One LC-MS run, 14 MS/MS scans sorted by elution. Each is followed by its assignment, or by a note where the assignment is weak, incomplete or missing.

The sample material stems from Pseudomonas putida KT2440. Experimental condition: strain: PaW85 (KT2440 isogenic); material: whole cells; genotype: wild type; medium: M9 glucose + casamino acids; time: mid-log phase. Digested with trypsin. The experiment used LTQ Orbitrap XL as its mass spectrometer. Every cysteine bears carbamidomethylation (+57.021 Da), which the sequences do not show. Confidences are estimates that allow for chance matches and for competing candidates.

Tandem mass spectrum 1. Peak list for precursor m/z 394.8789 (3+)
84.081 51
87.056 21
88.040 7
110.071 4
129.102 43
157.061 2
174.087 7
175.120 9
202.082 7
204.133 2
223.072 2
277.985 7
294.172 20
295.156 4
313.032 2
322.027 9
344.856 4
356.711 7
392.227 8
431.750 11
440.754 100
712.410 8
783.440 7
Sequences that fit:
#1 NSTPAGSHKVGK - 90%
Elemental formula: C49H83N17O17
Precursor error: -0.3 ppm
Matched intensity: 87%
Bonds covered: 5 of 11
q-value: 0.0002
Assigned peaks: {"y2": 204.133, "y7": 712.410, "y7(2+)": 356.711, "y8": 783.440, "y8(2+)": 392.227, "y9(2+)": 440.754, "y9(3+)": 294.172, "b2": 202.082, "y1-18": 129.102, "y9-18(2+)": 431.750, "a1": 87.056, "a2": 174.087, "immonium K-17": 84.081, "immonium H": 110.071}

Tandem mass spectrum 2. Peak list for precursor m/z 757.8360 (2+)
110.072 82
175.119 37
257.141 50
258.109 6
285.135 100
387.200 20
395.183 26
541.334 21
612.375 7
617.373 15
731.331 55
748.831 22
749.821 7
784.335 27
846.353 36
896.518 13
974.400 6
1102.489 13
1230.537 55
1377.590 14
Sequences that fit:
#1 HFQQQDGEGTPDR - 99%
Elemental formula: C62H91N21O24
Precursor error: +1.9 ppm
Matched intensity: 89%
Bonds covered: 8 of 12
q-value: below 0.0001
Assigned peaks: {"y1": 175.119, "y3": 387.200, "y7": 731.331, "y8": 846.353, "y9": 974.400, "y10": 1102.489, "y11": 1230.537, "y12": 1377.590, "b2": 285.135, "b6": 784.335, "b3-18": 395.183, "a2": 257.141, "parent-18(2+)": 748.831, "immonium H": 110.072}

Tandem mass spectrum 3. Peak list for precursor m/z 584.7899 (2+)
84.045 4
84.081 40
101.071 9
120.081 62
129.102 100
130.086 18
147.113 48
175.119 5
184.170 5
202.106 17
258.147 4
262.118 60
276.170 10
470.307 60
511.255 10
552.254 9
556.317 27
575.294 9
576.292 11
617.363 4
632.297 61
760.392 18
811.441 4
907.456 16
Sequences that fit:
#1 FNFKGGDQQK - 99%
Elemental formula: C52H77N15O16
Precursor error: -1.7 ppm
Matched intensity: 76%
Bonds covered: 5 of 9
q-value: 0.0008
Assigned peaks: {"y1": 147.113, "y6": 632.297, "y7": 760.392, "y8": 907.456, "y9(2+)": 511.255, "b2": 262.118, "y1-18": 129.102, "y1-17": 130.086, "b5-18": 576.292, "internal FK": 276.170, "immonium Q-17": 84.045, "immonium K-17": 84.081, "immonium Q": 101.071, "immonium F": 120.081}

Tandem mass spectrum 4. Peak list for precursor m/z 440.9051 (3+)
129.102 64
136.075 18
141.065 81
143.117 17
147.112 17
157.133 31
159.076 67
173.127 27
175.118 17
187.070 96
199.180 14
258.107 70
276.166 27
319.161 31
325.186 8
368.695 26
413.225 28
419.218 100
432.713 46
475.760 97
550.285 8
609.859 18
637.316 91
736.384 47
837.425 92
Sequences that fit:
#1 ADALITVSHHTR - 99%
Elemental formula: C56H93N19O18
Precursor error: -0.9 ppm
Matched intensity: 70%
Bonds covered: 10 of 11
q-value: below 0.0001
Assigned peaks: {"y1": 175.118, "y2": 276.166, "y3": 413.225, "y4": 550.285, "y5": 637.316, "y5(2+)": 319.161, "y6": 736.384, "y6(2+)": 368.695, "y7": 837.425, "y7(2+)": 419.218, "y8(2+)": 475.760, "b2": 187.070, "b3": 258.107, "a2": 159.076}

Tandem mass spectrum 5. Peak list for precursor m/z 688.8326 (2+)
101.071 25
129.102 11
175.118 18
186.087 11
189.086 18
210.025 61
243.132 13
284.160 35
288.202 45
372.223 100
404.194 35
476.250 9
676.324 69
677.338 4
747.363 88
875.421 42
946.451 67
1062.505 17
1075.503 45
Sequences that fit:
#1 STIEAQAGSEDLR - 50%
#2 STLEAQAGSEDLR - 50%
Leucine and isoleucine cannot be told apart here.
Assigned peaks (first sequence): {"y1": 175.118, "y2": 288.202, "y6": 676.324, "y7": 747.363, "y8": 875.421, "y9": 946.451, "y10": 1075.503, "b2": 189.086, "b3-18": 284.160, "internal IE": 243.132, "immonium Q": 101.071}

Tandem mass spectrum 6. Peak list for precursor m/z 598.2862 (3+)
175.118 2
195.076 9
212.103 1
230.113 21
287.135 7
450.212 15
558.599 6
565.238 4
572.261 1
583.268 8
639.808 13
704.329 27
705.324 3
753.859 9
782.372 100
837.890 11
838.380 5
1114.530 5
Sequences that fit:
#1 TQGVEITVREDDGSMR - 99%
Elemental formula: C71H121N23O29S
Precursor error: -3.0 ppm
Matched intensity: 88%
Bonds covered: 8 of 15
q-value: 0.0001
Assigned peaks: {"y1": 175.118, "y4": 450.212, "y5": 565.238, "y10(2+)": 583.268, "y11(2+)": 639.808, "y12(2+)": 704.329, "y13(2+)": 753.859, "y14(2+)": 782.372, "b2": 230.113, "b3": 287.135, "y15-17(2+)": 837.890, "b2-18": 212.103}

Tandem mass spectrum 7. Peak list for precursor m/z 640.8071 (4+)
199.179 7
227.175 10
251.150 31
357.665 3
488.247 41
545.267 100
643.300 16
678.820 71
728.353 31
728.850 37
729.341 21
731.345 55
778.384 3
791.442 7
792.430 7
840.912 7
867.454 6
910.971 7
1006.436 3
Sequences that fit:
#1 LHASSLNYHDFAVVSGMWGPSER - 90%
Elemental formula: C114H166N32O34S
Precursor error: +1.1 ppm
Matched intensity: 85%
Bonds covered: 8 of 22
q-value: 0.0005
Assigned peaks: {"y4": 488.247, "y5": 545.267, "y6": 731.345, "y9": 1006.436, "b2": 251.150, "b11(2+)": 643.300, "b12(2+)": 678.820, "b13(2+)": 728.353, "y6-17(2+)": 357.665, "b16-18(2+)": 840.912, "b13(2+) iso1": 728.850}

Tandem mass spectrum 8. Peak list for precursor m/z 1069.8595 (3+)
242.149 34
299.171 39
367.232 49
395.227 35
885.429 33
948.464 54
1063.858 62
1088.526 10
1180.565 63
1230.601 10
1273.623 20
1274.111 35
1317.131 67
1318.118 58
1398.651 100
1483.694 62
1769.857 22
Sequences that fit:
#1 QLGIYSSVGQLYEPVDKDQVMFYREDK - 90%
Elemental formula: C144H219N35O46S
Precursor error: -0.9 ppm
Matched intensity: 71%
Bonds covered: 7 of 26
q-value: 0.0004
Assigned peaks: {"y14": 1769.857, "y14(2+)": 885.429, "y19(2+)": 1180.565, "y21(2+)": 1273.623, "y22(2+)": 1317.131, "y23(2+)": 1398.651, "y25(2+)": 1483.694, "b2": 242.149, "b3": 299.171, "b4-17": 395.227, "parent-18(3+)": 1063.858}

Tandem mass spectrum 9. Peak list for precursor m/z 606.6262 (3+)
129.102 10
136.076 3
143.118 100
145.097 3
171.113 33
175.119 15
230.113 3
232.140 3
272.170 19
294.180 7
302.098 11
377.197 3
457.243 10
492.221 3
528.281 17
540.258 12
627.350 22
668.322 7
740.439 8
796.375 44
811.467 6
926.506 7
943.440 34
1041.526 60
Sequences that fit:
#1 TAGVGDFQVFGAQYAMR - 90%
Elemental formula: C81H120N22O24S
Precursor error: +0.1 ppm
Matched intensity: 28%
Bonds covered: 7 of 16
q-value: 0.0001
Assigned peaks: {"y1": 175.119, "y3": 377.197, "y4": 540.258, "y5": 668.322, "y7": 796.375, "y8": 943.440, "b3": 230.113, "a2": 145.097, "immonium Y": 136.076}

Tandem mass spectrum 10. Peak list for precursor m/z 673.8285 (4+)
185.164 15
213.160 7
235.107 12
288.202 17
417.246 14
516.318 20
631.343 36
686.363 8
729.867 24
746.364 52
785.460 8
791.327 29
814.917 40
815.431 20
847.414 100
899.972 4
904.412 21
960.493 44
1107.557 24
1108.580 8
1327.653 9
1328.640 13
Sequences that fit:
#1 DFKNDGNLFGGSIGYFLTDDVELR - 90%
Elemental formula: C121H178N30O40
Precursor error: +1.2 ppm
Matched intensity: 72%
Bonds covered: 11 of 23
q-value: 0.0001
Assigned peaks: {"y2": 288.202, "y3": 417.246, "y4": 516.318, "y5": 631.343, "y6": 746.364, "y7": 847.414, "y8": 960.493, "y9": 1107.557, "y11": 1327.653, "b7": 791.327, "b8": 904.412, "a2": 235.107}

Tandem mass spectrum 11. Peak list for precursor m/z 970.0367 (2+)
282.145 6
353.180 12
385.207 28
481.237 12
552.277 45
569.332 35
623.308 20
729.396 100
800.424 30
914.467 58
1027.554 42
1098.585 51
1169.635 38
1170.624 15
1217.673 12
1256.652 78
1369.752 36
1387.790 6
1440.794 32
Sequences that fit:
#1 DVLGLALSAALNAPIEQSR isolated at M+1 - 90%
Elemental formula: C84H144N24O28
Matched intensity: 81%
Bonds covered: 10 of 18
Assigned peaks: {"y6": 729.396, "y7": 800.424, "y8": 914.467, "y9": 1027.554, "y10": 1098.585, "y11": 1169.635, "y12": 1256.652, "y13": 1369.752, "y14": 1440.794, "b4": 385.207, "b6": 569.332}

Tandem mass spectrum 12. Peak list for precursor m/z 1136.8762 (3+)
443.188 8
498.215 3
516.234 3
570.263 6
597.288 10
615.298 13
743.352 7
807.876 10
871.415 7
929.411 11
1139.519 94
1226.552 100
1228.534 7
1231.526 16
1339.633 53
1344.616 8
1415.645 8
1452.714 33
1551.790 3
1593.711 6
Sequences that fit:
#1 TLDDAVQQCAELAQAGDAVLLSPACASLDMFK - 90%
Elemental formula: C144H234N38O51S3
Precursor error: +0.6 ppm
Matched intensity: 90%
Bonds covered: 12 of 31
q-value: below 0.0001
Assigned peaks: {"y10": 1139.519, "y10(2+)": 570.263, "y11": 1226.552, "y12": 1339.633, "y13": 1452.714, "y14": 1551.790, "b5": 516.234, "b6": 615.298, "b7": 743.352, "b8": 871.415, "b11": 1231.526, "b12": 1344.616, "b13": 1415.645, "b5-18": 498.215, "b6-18": 597.288}

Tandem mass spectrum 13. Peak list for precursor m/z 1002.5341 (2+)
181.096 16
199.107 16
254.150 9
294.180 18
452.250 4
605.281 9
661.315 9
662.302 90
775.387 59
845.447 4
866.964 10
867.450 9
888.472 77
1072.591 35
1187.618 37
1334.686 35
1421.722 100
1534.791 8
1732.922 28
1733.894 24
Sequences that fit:
#1 ASIPTISFDAIIIGGGGAGMR - 99%
Elemental formula: C88H146N24O27S
Precursor error: +1.3 ppm
Matched intensity: 84%
Bonds covered: 9 of 20
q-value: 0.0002
Assigned peaks: {"y7": 605.281, "y8": 662.302, "y9": 775.387, "y10": 888.472, "y12": 1072.591, "y13": 1187.618, "y14": 1334.686, "y15": 1421.722, "y16": 1534.791, "b3-18": 254.150, "b5-18": 452.250, "internal PT-18": 181.096, "internal PT": 199.107, "internal PTISFD": 661.315}

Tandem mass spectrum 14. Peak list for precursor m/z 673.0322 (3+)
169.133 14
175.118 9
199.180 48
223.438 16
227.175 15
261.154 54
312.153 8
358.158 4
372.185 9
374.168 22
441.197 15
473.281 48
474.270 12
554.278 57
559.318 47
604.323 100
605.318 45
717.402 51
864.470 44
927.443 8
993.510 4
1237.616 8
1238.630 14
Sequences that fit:
#1 LLPVDELPFEFLMNALR - 99%
Elemental formula: C95H149N21O25S
Precursor error: -0.3 ppm
Matched intensity: 66%
Bonds covered: 8 of 16
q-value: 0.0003
Assigned peaks: {"y1": 175.118, "y4": 473.281, "y5": 604.323, "y6": 717.402, "y7": 864.470, "y8": 993.510, "y10": 1237.616, "b2": 227.175, "a2": 199.180, "internal PVD": 312.153, "internal DEL": 358.158, "internal PFE": 374.168, "internal PVDE": 441.197, "internal PVDEL": 554.278}